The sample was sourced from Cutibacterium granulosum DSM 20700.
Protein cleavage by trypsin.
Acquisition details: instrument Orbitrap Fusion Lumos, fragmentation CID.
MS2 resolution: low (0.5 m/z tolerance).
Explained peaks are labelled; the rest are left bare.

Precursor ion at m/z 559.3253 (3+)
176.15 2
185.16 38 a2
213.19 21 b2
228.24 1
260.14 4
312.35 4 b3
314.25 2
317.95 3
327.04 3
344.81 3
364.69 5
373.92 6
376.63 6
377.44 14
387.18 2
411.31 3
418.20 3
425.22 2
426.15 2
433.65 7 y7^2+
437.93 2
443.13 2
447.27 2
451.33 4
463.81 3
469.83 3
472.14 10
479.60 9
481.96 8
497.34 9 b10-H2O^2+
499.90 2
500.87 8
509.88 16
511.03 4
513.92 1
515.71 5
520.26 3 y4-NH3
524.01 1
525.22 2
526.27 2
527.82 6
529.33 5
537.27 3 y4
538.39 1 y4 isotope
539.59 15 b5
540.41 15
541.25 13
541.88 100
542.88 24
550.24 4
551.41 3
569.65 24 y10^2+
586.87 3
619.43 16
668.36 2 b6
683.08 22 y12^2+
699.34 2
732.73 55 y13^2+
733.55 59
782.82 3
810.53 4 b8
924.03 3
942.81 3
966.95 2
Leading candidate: IVVQVEAANSKPHKR
Confidence: 98%
Mods: none | Calculated monoisotopic mass: 1674.9529 Da | Error: +0.7 ppm | Bonds covered: 6 of 14 | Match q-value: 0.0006 | Protein's organism: Cutibacterium granulosum | Observed mass: 1674.954 Da | Residues whose order the peaks leave open: I1-V2, Q4-V5, N9-K11, P12-R15